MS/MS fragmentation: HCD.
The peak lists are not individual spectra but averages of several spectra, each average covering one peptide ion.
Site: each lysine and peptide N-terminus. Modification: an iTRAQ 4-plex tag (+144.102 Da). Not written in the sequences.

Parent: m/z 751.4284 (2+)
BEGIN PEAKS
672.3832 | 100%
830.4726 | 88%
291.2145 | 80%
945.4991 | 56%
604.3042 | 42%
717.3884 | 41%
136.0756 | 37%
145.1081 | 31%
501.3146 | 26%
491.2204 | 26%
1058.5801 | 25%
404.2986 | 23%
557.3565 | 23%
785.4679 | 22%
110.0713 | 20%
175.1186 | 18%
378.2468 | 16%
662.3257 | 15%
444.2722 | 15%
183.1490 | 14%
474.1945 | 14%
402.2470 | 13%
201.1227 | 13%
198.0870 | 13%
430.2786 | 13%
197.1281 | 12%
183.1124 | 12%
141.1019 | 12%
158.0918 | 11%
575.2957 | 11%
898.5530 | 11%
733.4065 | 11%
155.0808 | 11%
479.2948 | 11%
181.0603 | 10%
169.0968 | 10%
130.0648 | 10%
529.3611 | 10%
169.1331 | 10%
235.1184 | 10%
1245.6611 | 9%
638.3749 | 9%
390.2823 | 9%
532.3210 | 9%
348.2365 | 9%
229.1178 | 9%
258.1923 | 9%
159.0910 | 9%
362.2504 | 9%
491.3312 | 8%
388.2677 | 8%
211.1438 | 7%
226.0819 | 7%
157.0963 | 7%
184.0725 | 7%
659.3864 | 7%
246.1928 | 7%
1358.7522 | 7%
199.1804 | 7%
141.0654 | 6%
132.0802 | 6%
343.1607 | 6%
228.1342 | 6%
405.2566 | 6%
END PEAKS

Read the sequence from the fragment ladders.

The uncharged mass of the precursor at m/z 751.4284 (2+) is 1500.842 Da.

The y series is read from the C-terminus and starts from water plus a proton (19.018):
y1 175.1186: +156.1008 = R
y? 491.2204: +316.1018 = residues not identified by this step
y? 604.3042: +113.0838 = L/I
y? 717.3884: +113.0842 = L/I
y? 830.4726: +113.0842 = L/I
y? 945.4991: +115.0265 = D
y? 1058.5801: +113.0810 = L/I
Last y ion to whole peptide (MH+): 443.27 = a mass that would fit L/I + W, after taking off the terminal +144.10

b series from the N-terminal end, starting value H+ (1.007):
b1 258.1923: +257.1850 = L/I with the terminal +144.10
b2 444.2722: +186.0799 = W
b3 557.3565: +113.0843 = L/I
b4 672.3832: +115.0267 = D
b5 785.4679: +113.0847 = L/I
b6 898.5530: +113.0851 = L/I

That gives LWLDLLL{316.1018}R; these steps do not settle the rest. L is written for L/I.

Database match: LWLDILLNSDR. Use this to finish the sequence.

Gap 316.1018 -> NSD (316.102)
The peptide's calculated mass is 1500.842 Da.

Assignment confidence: very high
Fragment annotation: 145.1081 is tag ion; 158.0918 is y1-NH3; 159.0910 is W immonium; 175.1186 is y1; 201.1227 is internal-LD-CO; 228.1342 is internal-LN; 229.1178 is internal-LD; 258.1923 is b1; 444.2722 is b2; 474.1945 is y4-NH3; 491.2204 is y4; 529.3611 is a3; 557.3565 is b3; 604.3042 is y5; 672.3832 is b4; 717.3884 is y6; 785.4679 is b5; 830.4726 is y7; 898.5530 is b6; 945.4991 is y8; 1058.5801 is y9